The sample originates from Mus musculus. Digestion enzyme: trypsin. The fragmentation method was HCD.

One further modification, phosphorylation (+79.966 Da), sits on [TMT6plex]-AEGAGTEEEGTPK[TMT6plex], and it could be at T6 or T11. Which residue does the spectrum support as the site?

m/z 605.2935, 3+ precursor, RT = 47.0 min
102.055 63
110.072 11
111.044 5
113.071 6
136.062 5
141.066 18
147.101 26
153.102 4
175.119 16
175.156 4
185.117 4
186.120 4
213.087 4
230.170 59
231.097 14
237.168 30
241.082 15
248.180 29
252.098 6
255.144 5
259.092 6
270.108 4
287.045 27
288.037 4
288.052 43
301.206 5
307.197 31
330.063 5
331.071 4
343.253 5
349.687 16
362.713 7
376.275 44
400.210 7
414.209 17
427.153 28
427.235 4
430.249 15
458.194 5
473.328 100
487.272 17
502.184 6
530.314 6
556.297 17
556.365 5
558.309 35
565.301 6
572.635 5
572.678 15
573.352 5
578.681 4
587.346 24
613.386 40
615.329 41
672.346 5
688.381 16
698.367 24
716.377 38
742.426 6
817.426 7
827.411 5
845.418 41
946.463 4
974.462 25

It is T11, and not T6, that fits b(6) at 716.377, b(7) at 845.418 and b(8) at 974.462. T11 is the modified position, so the peptide reads [TMT6plex]-AEGAGTEEEGT[Phospho]PK[TMT6plex].

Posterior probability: 99%
Identified fragments: 102.055 = imm(E), 213.087 = int. TE-H2O, 230.170 = whole tag, 231.097 = int. TE, 237.168 = y(2)(2+), 241.082 = int. EE-H2O, 259.092 = int. EE, 301.206 = b(1), 307.197 = y(4)-H3PO4(2+), 376.275 = y(1), 430.249 = b(2), 473.328 = y(2), 487.272 = b(3), 530.314 = a(4), 556.365 = y(3)-H3PO4, 558.309 = b(4), 572.635 = precursor-H3PO4(3+), 613.386 = y(4)-H3PO4, 615.329 = b(5), 688.381 = a(6), 698.367 = b(6)-H2O, 716.377 = b(6), 742.426 = y(5)-H3PO4, 817.426 = a(7), 827.411 = b(7)-H2O, 845.418 = b(7), 946.463 = a(8), 974.462 = b(8)